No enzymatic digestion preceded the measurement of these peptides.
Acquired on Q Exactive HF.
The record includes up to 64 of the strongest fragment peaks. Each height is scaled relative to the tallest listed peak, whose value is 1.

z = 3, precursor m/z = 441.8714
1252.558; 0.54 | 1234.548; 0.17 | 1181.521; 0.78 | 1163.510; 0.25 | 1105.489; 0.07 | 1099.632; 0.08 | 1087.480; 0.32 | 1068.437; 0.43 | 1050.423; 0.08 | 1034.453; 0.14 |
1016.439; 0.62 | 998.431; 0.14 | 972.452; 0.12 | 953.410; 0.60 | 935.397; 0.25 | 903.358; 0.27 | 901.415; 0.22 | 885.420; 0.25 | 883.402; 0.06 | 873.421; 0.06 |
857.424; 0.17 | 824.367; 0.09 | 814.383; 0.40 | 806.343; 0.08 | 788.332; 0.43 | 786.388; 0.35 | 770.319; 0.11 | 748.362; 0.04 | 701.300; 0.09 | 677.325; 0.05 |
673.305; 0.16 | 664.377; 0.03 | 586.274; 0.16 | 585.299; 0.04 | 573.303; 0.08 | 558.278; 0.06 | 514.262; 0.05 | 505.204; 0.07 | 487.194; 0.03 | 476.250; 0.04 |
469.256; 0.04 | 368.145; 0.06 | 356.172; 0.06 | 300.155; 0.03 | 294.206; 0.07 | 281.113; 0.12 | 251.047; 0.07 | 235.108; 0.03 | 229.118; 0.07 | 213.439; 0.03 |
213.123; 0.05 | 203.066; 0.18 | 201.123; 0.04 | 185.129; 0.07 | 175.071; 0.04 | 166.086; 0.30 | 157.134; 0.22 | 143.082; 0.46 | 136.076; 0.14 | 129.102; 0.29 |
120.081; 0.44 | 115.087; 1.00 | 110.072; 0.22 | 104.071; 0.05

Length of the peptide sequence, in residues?
11 residues long.

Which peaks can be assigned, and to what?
[(166.086, "y_1"), (281.113, "y_2"), (368.145, "y_3"), (505.204, "y_4"), (824.367, "y_6"), (953.410, "y_7"), (1068.437, "y_8"), (1181.521, "y_9"), (1252.558, "y_10"), (143.082, "b_2"), (487.194, "y_4-H2O"), (935.397, "y_7-H2O"), (1050.423, "y_8-H2O"), (1163.510, "y_9-H2O"), (1234.548, "y_10-H2O"), (115.087, "a_2"), (157.134, "internal AL-CO"), (175.071, "internal SD-CO"), (185.129, "internal AL"), (201.123, "internal LD-CO"), (203.066, "internal SD"), (229.118, "internal LD"), (300.155, "internal ALD"), (514.262, "internal LDER"), (586.274, "internal ERYH"), (110.072, "imm. H"), (120.081, "imm. F"), (136.076, "imm. Y")]

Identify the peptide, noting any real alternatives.
* AALDERYHSDF | 99%

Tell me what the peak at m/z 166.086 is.
It is y_1 at m/z 166.086: the last residue (F), charge 1+.

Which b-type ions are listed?
b2.

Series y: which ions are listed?
y1, y2, y3, y4, y6, y7, y8, y9 and y10.